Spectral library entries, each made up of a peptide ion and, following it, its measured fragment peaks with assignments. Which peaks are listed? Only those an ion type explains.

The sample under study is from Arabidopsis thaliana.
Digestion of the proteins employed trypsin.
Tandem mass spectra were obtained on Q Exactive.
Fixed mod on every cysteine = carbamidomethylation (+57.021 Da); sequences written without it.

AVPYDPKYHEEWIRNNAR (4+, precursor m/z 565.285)
465.260   45 [y7++]
496.574   33 [y11+++]
522.759   311 [y16++++]
529.780   70 [y8++]
539.275   96 [y12+++]
571.628   1000 [y13+++]
594.304   116 [y9++]
609.973   94 [y14+++]
613.315   21 [y5-NH3]
654.318   36 [y10-NH3++]
662.829   296 [y10++]
664.323   196 [y15+++]
696.674   453 [y16+++]
726.396   21 [y6-NH3]
735.849   27 [y11-NH3++]
744.364   591 [y11++]
808.408   161 [y12++]
848.423   121 [y13-NH3++]
856.937   904 [y13++]
905.941   25 [y14-NH3++]
914.452   204 [y14++]
995.990   182 [y15++]
Match probability: 0.99

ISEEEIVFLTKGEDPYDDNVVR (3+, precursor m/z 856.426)
475.169   152 [int SEEE]
487.294   130 [y4]
489.231   86 [y8++]
588.251   115 [b5]
602.331   132 [y5]
717.352   90 [y6]
754.355   234 [y13++]
810.892   255 [y14++]
884.433   471 [y15++]
933.963   172 [y16++]
934.469   247 [y16++ isotope]
977.472   1000 [y8]
1092.495   183 [y9]
1184.069   160 [y20++]
1227.590   558 [y21++]
1278.559   926 [y11]
1406.664   517 [y12]
1507.709   587 [y13]
Match probability: 0.99

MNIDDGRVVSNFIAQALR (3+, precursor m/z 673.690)
487.299   70 [y4]
541.317   22 [y5-NH3]
558.340   412 [y5]
671.419   236 [y6]
715.917   397 [y13++]
764.922   50 [y14-NH3++]
773.429   413 [y14++]
818.491   76 [y7]
822.434   62 [y15-NH3++]
830.950   876 [y15++]
878.975   73 [y16-NH3++]
887.488   1000 [y16++]
935.999   122 [y17-NH3++]
944.509   686 [y17++]
1000.507   54 [b9]
1019.564   163 [y9]
1070.503   47 [b10-NH3]
1184.529   107 [b11-NH3]
1201.569   161 [b11]
1331.612   105 [b12-NH3]
1348.644   126 [b12]
Match probability: 0.99